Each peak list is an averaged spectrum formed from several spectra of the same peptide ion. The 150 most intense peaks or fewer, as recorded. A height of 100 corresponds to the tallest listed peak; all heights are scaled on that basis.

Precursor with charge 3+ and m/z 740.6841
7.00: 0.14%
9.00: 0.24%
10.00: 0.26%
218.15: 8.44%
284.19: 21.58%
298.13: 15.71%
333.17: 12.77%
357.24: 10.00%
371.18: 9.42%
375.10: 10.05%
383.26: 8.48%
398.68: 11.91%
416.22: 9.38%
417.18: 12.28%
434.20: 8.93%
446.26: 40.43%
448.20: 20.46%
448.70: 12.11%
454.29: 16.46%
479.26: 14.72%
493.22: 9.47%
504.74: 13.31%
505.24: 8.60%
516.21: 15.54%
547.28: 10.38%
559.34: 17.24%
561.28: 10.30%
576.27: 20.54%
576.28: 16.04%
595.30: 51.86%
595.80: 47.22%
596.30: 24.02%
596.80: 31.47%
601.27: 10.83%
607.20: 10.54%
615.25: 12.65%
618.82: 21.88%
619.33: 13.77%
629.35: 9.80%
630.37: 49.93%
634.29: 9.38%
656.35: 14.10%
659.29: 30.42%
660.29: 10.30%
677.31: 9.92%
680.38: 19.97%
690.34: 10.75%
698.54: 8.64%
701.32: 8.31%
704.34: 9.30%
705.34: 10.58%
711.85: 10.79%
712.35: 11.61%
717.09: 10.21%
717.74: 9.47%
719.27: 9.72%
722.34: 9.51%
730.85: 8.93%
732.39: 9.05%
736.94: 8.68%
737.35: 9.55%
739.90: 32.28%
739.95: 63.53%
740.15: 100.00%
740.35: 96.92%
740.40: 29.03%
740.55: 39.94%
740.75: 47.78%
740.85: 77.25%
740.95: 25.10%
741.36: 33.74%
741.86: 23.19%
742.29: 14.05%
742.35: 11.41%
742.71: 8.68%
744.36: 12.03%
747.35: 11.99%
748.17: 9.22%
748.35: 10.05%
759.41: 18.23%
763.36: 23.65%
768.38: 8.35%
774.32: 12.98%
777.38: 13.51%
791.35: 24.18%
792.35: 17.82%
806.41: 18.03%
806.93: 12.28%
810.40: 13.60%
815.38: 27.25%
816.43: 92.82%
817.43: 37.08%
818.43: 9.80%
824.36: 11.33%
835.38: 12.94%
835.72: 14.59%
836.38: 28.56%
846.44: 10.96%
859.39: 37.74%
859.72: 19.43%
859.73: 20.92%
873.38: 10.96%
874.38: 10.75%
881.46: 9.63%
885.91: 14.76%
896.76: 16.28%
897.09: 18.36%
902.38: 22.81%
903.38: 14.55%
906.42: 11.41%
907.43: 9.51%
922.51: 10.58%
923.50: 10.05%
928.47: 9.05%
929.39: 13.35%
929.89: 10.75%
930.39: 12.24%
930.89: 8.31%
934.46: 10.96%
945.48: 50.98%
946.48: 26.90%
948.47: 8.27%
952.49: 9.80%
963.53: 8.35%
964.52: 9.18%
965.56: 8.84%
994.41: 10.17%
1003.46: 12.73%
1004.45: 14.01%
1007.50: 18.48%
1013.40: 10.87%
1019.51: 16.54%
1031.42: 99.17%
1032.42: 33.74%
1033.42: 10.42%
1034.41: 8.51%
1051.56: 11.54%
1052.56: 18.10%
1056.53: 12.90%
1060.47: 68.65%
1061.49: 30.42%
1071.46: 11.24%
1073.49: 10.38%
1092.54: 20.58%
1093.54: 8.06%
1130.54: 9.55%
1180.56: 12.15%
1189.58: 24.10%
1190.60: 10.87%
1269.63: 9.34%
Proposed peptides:
1. VN[Deamidated]AMIEDQEPFEGEALLDAK, 99%
Monoisotopic mass: 2219.0304 Da | Bond coverage: 15 of 19
Peak labels: 218.15 -> y2, 333.17 -> y3, 446.26 -> y4, 559.34 -> y5, 630.37 -> y6, 759.41 -> y7, 816.43 -> y8, 945.48 -> y9, 1092.54 -> y10, 1189.58 -> y11, 595.30 -> y11++, 1003.46 -> y18++, 417.18 -> b4, 659.29 -> b6, 774.32 -> b7, 902.38 -> b8, 1031.42 -> b9, 1013.40 -> b9-H2O, 874.38 -> a8, 371.18 -> internal-GEAL, 595.80 -> y11++ iso1, 596.30 -> y11++ iso2, 596.80 -> y11++ iso3, 660.29 -> b6 iso1, 817.43 -> y8 iso1, 818.43 -> y8 iso2, 903.38 -> b8 iso1, 946.48 -> y9 iso1, 1032.42 -> b9 iso1, 1033.42 -> b9 iso2, 1034.41 -> b9 iso3, 1093.54 -> y10 iso1, 1190.60 -> y11 iso1

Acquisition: Taxon: Zea mays. Tandem mass spectra were obtained by CID.